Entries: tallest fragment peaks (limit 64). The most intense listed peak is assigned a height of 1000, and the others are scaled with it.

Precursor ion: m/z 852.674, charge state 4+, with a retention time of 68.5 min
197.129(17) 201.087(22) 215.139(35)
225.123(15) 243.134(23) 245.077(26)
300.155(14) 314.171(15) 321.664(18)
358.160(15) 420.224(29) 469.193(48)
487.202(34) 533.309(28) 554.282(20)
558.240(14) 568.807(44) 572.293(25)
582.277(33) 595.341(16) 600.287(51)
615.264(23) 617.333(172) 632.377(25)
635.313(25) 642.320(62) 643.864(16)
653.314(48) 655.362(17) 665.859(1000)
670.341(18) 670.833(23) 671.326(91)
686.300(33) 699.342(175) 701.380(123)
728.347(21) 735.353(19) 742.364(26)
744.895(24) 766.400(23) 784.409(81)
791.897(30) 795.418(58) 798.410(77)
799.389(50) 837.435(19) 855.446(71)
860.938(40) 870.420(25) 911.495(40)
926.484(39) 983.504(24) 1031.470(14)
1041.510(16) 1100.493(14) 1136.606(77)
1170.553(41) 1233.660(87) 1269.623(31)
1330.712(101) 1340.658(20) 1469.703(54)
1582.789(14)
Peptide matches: none found

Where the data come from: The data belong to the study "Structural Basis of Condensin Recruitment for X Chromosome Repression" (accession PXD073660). Sample origin: Caenorhabditis elegans. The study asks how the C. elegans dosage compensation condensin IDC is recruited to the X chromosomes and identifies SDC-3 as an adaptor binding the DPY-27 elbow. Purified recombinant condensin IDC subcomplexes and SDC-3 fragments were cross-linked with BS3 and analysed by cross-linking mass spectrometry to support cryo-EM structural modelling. Sample details: treatment: BS3 cross-linking; dose: 0.5 mM BS3; extract: in-gel trypsin digest of cross-linked bands. The proteins had been digested by trypsin. The mass spectrometer used for acquisition was Orbitrap Ascend.